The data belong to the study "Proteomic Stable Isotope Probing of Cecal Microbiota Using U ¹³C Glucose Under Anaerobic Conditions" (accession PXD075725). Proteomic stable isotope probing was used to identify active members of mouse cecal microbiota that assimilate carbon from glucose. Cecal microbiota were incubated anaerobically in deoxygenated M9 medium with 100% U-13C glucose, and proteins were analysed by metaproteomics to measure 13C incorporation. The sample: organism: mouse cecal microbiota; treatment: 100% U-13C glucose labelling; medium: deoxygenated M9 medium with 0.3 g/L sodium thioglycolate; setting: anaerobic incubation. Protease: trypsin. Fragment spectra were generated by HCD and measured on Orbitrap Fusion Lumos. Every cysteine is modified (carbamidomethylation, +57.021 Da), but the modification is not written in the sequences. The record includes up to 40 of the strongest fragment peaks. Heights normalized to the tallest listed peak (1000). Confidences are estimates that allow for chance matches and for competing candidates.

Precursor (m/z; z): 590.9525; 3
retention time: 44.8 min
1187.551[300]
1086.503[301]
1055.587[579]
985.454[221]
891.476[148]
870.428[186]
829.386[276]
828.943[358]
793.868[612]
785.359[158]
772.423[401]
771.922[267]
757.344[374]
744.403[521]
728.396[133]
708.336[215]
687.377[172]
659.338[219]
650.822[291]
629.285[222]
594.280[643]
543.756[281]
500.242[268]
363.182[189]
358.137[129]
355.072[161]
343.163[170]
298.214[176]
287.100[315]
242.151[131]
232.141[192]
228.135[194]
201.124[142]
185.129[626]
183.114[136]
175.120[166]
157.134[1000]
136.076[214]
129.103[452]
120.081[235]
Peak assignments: {"y1": 175.120, "y2": 232.141, "y3": 363.182, "y4": 500.242, "y5": 629.285, "y6": 757.344, "y7": 870.428, "y8": 985.454, "y9": 1086.503, "y9^2+": 543.756, "y10": 1187.551, "y10^2+": 594.280, "y11^2+": 650.822, "y12^2+": 708.336, "y14^2+": 793.868, "y15^2+": 829.386, "b2": 185.129, "b3": 242.151, "y14-17^2+": 785.359, "a2": 157.134, "GND internal": 287.100, "NDL internal": 343.163, "AGND internal": 358.137}
Proposed peptide: LAGNDLTTDIQEHMGR
Certainty: 99%
Modifications: none
Formula: C72H119N23O27S
Monoisotopic mass: 1769.8366 Da
Explained intensity: 62%
Residues whose order the peaks leave open: none